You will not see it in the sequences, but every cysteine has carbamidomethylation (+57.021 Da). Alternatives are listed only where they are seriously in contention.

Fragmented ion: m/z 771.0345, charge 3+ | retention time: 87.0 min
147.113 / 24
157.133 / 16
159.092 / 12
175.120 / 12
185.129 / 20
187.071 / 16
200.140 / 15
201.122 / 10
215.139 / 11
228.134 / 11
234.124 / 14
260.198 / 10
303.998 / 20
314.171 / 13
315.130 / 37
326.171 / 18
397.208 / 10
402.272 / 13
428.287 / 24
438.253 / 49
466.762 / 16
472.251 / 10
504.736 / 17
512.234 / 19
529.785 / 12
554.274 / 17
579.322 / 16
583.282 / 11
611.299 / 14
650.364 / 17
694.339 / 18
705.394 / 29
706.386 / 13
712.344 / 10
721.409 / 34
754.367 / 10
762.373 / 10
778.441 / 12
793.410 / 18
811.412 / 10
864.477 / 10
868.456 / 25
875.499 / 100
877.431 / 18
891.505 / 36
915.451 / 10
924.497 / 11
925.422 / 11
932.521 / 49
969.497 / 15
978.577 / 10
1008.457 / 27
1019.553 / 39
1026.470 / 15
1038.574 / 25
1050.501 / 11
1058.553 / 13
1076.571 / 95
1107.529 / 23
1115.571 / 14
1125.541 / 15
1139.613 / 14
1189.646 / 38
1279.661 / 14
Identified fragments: 147.113 = y(1) +K | 260.198 = y(2) +L | 428.287 = y(4) +PA | 705.394 = y(6) +YN | 868.456 = y(7) +Y | 969.497 = y(8) +T | 185.129 = b(2) +AL | 314.171 = b(3) +E | 157.133 = a(2) | 159.092 = immonium W
Likeliest peptide: ALEWVGGIDNDGDTYYNPALK
Estimated probability: 90%
PTMs: none; Chemical formula: C104H151N25O35; Theoretical neutral mass: 2310.0804 Da; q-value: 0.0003; From protein: Ig-like domain-containing protein (A0A3Q1M667); Residues: 63-83; Species: Bos taurus; Measured neutral mass: 2310.082 Da; Residues whose order the peaks leave open: A1-L2, W4-D13, Y16-N17, P18-A19
Further peaks fit a co-eluting peptide: ANDTTFGLAAGVFTR, charge 2, m/z 770.90; its peaks: 175.120 = y(1) | 579.322 = y(5) | 650.364 = y(6) | 891.505 = y(9) | 1038.574 = y(10)

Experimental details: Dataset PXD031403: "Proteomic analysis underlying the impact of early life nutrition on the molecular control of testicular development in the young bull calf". Origin (species): Bos taurus. Proteins were subjected to digestion with trypsin. MS2 spectra: HCD, acquired on Q Exactive.